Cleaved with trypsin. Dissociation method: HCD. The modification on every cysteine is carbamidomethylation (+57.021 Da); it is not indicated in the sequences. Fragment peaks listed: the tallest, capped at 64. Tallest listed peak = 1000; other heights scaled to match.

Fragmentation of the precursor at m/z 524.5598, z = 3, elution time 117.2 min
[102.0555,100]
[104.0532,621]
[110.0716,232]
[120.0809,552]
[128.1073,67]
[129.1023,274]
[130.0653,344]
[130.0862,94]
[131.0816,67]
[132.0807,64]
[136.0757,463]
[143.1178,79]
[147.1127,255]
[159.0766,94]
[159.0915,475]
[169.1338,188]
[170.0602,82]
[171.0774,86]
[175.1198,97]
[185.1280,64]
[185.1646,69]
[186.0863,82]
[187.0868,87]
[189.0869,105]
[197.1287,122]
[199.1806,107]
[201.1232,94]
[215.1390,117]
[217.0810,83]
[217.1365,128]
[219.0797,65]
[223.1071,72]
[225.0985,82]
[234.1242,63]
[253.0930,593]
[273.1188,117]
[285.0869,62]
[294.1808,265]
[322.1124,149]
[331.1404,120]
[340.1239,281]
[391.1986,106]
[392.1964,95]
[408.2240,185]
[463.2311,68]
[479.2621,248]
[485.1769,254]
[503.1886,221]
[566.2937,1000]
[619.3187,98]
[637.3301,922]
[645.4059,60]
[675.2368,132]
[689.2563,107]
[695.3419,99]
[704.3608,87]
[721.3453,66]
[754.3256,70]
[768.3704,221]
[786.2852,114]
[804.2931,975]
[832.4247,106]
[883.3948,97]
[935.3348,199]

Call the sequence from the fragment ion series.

Since the precursor at m/z 524.5598 has charge 3+, its neutral mass is 1570.658 Da.

The y series is read from the C-terminus and starts from water plus a proton (19.018):
y1 147.1127: +128.0949 = K
y2 294.1808: +147.0681 = F
y3 408.2240: +114.0432 = N
y4 479.2621: +71.0381 = A
y5 566.2937: +87.0316 = S
y6 637.3301: +71.0364 = A
y7 768.3704: +131.0403 = M
y8 883.3948: +115.0244 = D
Subtracting the last y ion from MH+: 688.27 = a gap of unknown composition

We read the b series from the N-terminus, starting from a proton (1.007):
b2 253.0930: +252.0857 = a gap that could be D + H
b3 340.1239: +87.0309 = S
b4 503.1886: +163.0647 = Y
b6 804.2931: +301.1045 = a gap that could be D + W
b7 935.3348: +131.0417 = M

b 503.1886 plus y 883.3948 differs from the neutral mass plus two protons by 186.09 = W

Together the steps give [gap 252.0857]SYWDMASANFK, with each open stretch written as its mass.

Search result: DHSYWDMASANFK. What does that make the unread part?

252.0857 = DH (calculated 252.086)
Its calculated mass is 1570.651 Da, and the precursor gives 1570.658.

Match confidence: confident, 99%
Peaks accounted for: 104.0532 is imm M, 110.0716 is imm H, 120.0809 is imm F, 129.1023 is y1-18, 130.0862 is y1-17, 131.0816 is int. AS-28, 136.0757 is imm Y, 147.1127 is y1, 159.0766 is int. AS, 159.0915 is imm W, 186.0863 is int. AN, 225.0985 is a2, 253.0930 is b2, 273.1188 is int. SAN, 294.1808 is y2, 322.1124 is b3-18, 340.1239 is b3, 391.1986 is y3-17, 408.2240 is y3, 479.2621 is y4, 485.1769 is b4-18, 503.1886 is b4, 566.2937 is y5, 619.3187 is y6-18, 637.3301 is y6, 768.3704 is y7, 786.2852 is b6-18, 804.2931 is b6, 883.3948 is y8, 935.3348 is b7